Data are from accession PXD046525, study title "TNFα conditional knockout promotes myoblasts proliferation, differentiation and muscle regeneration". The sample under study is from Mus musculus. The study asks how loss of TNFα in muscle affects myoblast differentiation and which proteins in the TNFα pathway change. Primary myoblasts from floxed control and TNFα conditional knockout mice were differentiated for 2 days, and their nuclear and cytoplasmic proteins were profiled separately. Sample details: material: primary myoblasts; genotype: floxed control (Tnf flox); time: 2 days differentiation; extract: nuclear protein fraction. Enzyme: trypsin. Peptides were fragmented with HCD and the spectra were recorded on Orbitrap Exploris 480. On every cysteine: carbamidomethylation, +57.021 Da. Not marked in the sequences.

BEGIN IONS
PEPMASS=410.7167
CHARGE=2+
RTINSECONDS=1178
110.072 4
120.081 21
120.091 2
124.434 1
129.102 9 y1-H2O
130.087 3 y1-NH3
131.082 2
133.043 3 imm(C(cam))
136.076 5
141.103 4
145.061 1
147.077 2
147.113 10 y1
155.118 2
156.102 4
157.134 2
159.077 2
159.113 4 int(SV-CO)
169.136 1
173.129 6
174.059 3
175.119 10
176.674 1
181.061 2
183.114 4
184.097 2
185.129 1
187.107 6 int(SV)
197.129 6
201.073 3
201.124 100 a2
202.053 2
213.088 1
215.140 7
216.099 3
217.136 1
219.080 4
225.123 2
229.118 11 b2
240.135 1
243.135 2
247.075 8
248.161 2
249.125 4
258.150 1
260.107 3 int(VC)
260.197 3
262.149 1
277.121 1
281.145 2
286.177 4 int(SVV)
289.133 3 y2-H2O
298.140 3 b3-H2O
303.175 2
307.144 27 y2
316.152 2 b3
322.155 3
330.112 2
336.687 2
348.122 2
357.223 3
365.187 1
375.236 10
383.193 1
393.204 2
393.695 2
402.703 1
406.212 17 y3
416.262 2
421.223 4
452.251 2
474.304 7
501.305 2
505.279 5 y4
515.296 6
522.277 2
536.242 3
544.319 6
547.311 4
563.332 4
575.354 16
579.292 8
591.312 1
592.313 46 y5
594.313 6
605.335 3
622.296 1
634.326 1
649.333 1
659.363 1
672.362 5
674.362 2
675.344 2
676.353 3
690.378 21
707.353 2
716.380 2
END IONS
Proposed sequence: DISVVCK
Estimated confidence: 95%
Alternatives: none found
Mods: only the fixed ones
Chemical formula: C34H61N9O12S
Theoretical neutral mass: 819.4160 Da
Error: +3.4 ppm
Backbone bonds with an ion: 5 of 6
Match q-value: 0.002
Source protein: Microtubule-actin cross-linking factor 1, isoforms 1/2/3/4 (Macf1, Q9QXZ0)
Protein's organism: Mus musculus
Observed mass: 819.419 Da